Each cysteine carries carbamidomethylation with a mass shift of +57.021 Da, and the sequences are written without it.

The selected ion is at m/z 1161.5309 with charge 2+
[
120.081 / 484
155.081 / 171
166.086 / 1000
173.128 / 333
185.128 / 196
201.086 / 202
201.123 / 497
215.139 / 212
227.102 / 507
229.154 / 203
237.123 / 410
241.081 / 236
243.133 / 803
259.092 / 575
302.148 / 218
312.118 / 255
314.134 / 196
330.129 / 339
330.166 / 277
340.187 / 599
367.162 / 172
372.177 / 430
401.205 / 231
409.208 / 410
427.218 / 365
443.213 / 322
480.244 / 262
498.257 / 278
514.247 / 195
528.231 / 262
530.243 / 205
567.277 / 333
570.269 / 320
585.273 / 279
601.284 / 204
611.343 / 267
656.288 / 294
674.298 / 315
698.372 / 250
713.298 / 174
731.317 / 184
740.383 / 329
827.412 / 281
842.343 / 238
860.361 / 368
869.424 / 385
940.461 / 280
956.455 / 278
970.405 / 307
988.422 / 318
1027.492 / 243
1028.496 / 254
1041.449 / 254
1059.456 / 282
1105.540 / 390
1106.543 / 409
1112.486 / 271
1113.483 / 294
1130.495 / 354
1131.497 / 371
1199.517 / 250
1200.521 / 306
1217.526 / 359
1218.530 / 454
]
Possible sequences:
1. SLESEGAGEGAAASPELSALEEAF (good)
Elemental formula: C98H152N24O41
Calculated monoisotopic mass: 2321.0547 Da
Explained intensity: 59%
Bonds covered: 11 of 23
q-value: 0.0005
Source protein: Tubulin polymerization-promoting protein (TPPP, O94811)
Organism: Homo sapiens
Precursor neutral mass: 2321.047 Da
Order taken from the database: S1-L2, S4-A7, G10-A11, P15-E22
Assignments: 120.081: imm F; 166.086: y1; 173.128: a2; 201.123: b2; 237.123: y2; 312.118: internal EEA-H2O; 314.134: internal SPE; 330.129: internal EEA; 330.166: b3; 340.187: internal PEL; 372.177: internal LEE; 401.205: internal ELSA; 427.218: internal SPEL; 443.213: internal ALEE; 498.257: internal PELSA; 528.231: b5-H2O; 611.343: internal PELSAL; 656.288: b7-H2O; 674.298: b7; 731.317: b8; 860.361: b9; 970.405: b11-H2O; 988.422: b11; 1041.449: b12-H2O; 1059.456: b12; 1105.540: y10; 1106.543: y10 M+1; 1112.486: b13-H2O; 1113.483: b13-H2O M+1; 1130.495: b13; 1131.497: b13 M+1; 1199.517: b14-H2O; 1200.521: b14-H2O M+1; 1217.526: b14; 1218.530: b14 M+1

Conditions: The material is from Homo sapiens. The sample: material: prefrontal cortex, sarkosyl-insoluble filament extract; clinical group: FTLD-TDP type C; extract: sarkosyl-insoluble, chymotrypsin digest; fraction: 1. Enzyme used for proteolysis: chymotrypsin. Instrument used: Q Exactive Plus. Fragmentation used: HCD.